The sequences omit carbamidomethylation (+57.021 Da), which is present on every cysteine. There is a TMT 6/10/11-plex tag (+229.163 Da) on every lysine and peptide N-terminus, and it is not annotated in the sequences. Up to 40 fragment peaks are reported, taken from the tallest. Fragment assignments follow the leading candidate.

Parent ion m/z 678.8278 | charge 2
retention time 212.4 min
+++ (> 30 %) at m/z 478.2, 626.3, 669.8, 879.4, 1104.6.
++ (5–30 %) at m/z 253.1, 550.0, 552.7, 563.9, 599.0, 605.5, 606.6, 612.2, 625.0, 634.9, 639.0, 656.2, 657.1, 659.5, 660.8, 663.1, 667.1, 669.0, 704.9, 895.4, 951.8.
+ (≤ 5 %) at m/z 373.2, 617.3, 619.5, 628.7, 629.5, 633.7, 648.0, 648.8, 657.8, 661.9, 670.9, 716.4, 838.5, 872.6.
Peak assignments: 253.1 [y2]; 478.2 [y4]; 716.4 [b4]; 879.4 [b5]; 1104.6 [b7]; 669.8 [precursor-H2O²⁺]
Best hit: LEEDYPQFS, toss-up
Neutral mass: 1355.641 Da

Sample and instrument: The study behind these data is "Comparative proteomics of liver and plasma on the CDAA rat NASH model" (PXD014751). The sample derives from Rattus norvegicus. Recorded for this sample: strain: Han Wistar (RjHan:WI); time: 12 weeks on diet; diet: CDAA and CSAA animals mixed in one TMT plex. The proteins were cleaved with trypsin. Tandem mass spectra were obtained on Orbitrap Fusion Lumos by means of CID fragmentation. Expect fragment mass errors of up to 0.5 m/z.